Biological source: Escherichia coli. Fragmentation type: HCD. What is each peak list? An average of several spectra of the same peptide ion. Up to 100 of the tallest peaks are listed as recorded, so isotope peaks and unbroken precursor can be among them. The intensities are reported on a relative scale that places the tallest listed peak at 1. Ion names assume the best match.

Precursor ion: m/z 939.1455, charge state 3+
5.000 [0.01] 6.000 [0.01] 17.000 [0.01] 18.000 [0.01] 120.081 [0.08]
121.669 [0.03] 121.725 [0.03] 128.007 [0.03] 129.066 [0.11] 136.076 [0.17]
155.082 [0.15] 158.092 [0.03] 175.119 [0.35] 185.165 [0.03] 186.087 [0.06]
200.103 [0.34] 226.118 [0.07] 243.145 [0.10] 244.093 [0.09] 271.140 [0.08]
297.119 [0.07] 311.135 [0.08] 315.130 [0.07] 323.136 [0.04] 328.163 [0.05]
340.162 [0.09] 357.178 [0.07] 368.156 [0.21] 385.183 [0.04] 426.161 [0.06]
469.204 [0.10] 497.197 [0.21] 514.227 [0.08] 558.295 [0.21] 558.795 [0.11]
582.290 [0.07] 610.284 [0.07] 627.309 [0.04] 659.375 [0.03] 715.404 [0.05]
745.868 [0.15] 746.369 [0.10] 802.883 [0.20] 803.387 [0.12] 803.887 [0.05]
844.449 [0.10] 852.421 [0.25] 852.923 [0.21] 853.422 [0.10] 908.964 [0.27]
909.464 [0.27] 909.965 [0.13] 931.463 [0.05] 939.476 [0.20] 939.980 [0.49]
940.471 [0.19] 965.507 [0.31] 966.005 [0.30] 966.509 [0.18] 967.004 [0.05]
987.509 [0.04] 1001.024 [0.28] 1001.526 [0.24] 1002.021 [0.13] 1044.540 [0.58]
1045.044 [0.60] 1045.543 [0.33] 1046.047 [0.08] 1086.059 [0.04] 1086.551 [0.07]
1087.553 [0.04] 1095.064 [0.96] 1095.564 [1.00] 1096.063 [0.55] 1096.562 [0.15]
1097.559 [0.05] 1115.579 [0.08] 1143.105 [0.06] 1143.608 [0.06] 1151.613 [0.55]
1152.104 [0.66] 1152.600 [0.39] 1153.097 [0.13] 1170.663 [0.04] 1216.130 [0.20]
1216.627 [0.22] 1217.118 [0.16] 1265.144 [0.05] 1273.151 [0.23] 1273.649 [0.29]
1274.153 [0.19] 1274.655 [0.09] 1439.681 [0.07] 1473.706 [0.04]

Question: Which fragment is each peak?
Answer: 175.119 -> y1; 715.404 -> y7; 844.449 -> y8; 1115.579 -> y10; 558.295 -> y10 2+; 745.868 -> y13 2+; 802.883 -> y14 2+; 852.421 -> y15 2+; 908.964 -> y16 2+; 965.507 -> y17 2+; 1001.024 -> y18 2+; 1044.540 -> y19 2+; 1095.064 -> y20 2+; 1151.613 -> y21 2+; 1216.130 -> y22 2+; 1273.151 -> y23 2+; 129.066 -> b2; 200.103 -> b3; 271.140 -> b4; 385.183 -> b5; 514.227 -> b6; 627.309 -> b7; 158.092 -> y1-NH3; 1473.706 -> y13-NH3; 1086.059 -> y20-H2O 2+; 1086.551 -> y20-NH3 2+; 368.156 -> b5-NH3; 497.197 -> b6-NH3; 610.284 -> b7-NH3; 243.145 -> a4; 186.087 -> internal AN; 244.093 -> internal NE; 297.119 -> internal ANE-H2O; 315.130 -> internal ANE; 357.178 -> internal NEL; 136.076 -> Y immonium; 558.795 -> y10 2+ iso1; 746.369 -> y13 2+ iso1; 803.387 -> y14 2+ iso1; 803.887 -> y14 2+ iso2; 852.923 -> y15 2+ iso1; 853.422 -> y15 2+ iso2; 909.464 -> y16 2+ iso1; 909.965 -> y16 2+ iso2; 966.005 -> y17 2+ iso1; 966.509 -> y17 2+ iso2; 967.004 -> y17 2+ iso3; 1001.526 -> y18 2+ iso1; 1002.021 -> y18 2+ iso2; 1045.044 -> y19 2+ iso1; 1045.543 -> y19 2+ iso2; 1046.047 -> y19 2+ iso3; 1095.564 -> y20 2+ iso1; 1096.063 -> y20 2+ iso2; 1096.562 -> y20 2+ iso3; 1152.104 -> y21 2+ iso1; 1152.600 -> y21 2+ iso2; 1153.097 -> y21 2+ iso3; 1216.627 -> y22 2+ iso1; 1217.118 -> y22 2+ iso2; 1273.649 -> y23 2+ iso1; 1274.153 -> y23 2+ iso2; 1274.655 -> y23 2+ iso3

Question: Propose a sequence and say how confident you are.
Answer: {"AGAANELTSALIVNPYDRDEVAAALDR": "confident, 99%"}